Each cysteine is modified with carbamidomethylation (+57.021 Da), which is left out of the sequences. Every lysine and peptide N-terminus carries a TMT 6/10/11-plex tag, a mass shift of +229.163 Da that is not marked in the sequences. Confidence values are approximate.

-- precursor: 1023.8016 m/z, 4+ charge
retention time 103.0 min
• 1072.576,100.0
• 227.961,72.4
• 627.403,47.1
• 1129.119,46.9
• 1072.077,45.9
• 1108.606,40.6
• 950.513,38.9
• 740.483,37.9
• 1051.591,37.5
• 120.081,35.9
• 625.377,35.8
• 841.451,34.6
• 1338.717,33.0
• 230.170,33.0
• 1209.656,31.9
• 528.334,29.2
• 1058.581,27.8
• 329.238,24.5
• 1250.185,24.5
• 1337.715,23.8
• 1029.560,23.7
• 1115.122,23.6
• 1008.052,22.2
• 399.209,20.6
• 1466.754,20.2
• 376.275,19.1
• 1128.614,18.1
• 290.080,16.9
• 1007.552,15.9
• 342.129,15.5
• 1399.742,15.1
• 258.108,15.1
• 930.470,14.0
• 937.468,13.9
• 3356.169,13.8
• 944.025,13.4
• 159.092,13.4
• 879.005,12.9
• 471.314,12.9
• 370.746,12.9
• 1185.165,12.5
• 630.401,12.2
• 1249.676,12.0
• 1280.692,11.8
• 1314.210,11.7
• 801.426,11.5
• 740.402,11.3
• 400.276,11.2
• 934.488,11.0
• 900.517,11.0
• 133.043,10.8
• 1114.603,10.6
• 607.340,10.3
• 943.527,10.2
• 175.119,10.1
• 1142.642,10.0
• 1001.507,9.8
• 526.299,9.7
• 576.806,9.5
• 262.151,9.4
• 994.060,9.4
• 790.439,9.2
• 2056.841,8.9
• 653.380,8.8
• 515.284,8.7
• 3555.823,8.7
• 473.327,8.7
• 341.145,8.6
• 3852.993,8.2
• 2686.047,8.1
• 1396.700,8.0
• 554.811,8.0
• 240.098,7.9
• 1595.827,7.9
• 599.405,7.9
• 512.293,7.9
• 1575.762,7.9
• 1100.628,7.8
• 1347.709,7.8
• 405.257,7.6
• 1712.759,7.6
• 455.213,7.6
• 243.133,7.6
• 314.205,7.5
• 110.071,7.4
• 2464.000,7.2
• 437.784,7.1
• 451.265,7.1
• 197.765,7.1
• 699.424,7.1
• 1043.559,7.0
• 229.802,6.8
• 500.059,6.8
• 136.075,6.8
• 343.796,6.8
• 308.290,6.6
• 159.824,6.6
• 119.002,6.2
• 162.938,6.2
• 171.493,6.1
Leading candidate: VAAGVLCELAADKEGAEIIEQEGATGPLTDLLHSR
Match probability: 0.99
Modified residues: only the fixed ones; Formula: C171[13C]8H297N45[15N]2O59S; Theoretical neutral mass: 4091.1615 Da; Precursor error: +3.9 ppm; Explained intensity: 61%; Backbone bonds with an ion: 30 of 34; From protein: Armadillo segment polarity protein (arm, P18824); Location: 626-660; Organism: Drosophila melanogaster; Measured neutral mass: 4091.177 Da
Assigned peaks: 1072.576 is b17++ 13C, 627.403 is b5, 1129.119 is b18++ 13C, 1072.077 is b17++, 1108.606 is y10, 740.483 is b6, 1051.591 is y9, 625.377 is y5, 841.451 is y7, 1338.717 is y23-NH3++, 230.170 is intact tag, 1209.656 is y11, 528.334 is b4, 329.238 is b1, 1250.185 is b20++ 13C, 1337.715 is y13, 1029.560 is b8, 1008.052 is b16++ 13C, 399.209 is y3, 1466.754 is y14, 1128.614 is b18++, 290.080 is CE internal, 1007.552 is b16++, 1399.742 is b12, 258.108 is EQ internal, 944.025 is b14++ 13C, 879.005 is b13++, 471.314 is b3, 1185.165 is b19++, 1249.676 is b20++, 1280.692 is y12, 740.402 is y6, 400.276 is b2, 900.517 is b7, 133.043 is immonium C(cam), 943.527 is b14++, 175.119 is y1, 1142.642 is b9, 526.299 is y9++, 262.151 is y2, 554.811 is y10++, 240.098 is EQ-H2O internal, 599.405 is a5, 512.293 is y4, 243.133 is EL internal, 110.071 is immonium H, 451.265 is LLHS internal

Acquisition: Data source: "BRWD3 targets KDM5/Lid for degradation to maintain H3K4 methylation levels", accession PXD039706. Derived from Drosophila melanogaster. Sample conditions: material: embryos; time: 18-24 h after egg laying; extract: anti-HA immunoprecipitation; mixed conditions: BRWD3-HA IP and Oregon-R control IP, 3 replicates each. Proteins were digested with trypsin. Run on Orbitrap Fusion, fragmented with HCD.